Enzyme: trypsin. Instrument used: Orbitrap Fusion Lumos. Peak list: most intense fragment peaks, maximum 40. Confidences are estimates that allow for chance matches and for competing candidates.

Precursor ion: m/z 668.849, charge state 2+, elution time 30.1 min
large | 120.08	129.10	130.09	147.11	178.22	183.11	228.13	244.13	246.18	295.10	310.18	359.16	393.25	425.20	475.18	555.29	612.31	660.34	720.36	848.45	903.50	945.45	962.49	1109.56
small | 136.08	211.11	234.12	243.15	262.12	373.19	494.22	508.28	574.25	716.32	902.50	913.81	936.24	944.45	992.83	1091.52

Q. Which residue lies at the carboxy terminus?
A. Lysine, written K.

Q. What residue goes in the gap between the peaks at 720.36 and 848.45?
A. The interval measures 128.09 and matches lysine (K), residue mass 128.09.

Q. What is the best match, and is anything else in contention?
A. LNFNKPDDFVK
Confidence in the match: very strong
Competing matches: nothing close

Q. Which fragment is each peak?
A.
mz,ion
147.11,y1
246.18,y2
393.25,y3
508.28,y4
720.36,y6
848.45,y7
962.49,y8
1109.56,y9
555.29,y9^2
612.31,y10^2
228.13,b2
944.45,b8
1091.52,b9
129.10,y1-H2O
130.09,y1-NH3
211.11,b2-NH3
660.34,p-NH3^2
234.12,internal NF-CO
243.15,internal NK
262.12,internal NF
475.18,internal PDDF
574.25,internal PDDFV
120.08,imm. F

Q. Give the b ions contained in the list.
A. b2, b8 and b9.

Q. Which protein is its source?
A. VWFA domain-containing protein (Fjoh_2058, A5FI82), residues 387 to 397.

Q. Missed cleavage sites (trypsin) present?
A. There are none.

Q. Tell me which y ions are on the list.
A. y1, y2, y3, y4, y6, y7, y8, y9 and y10.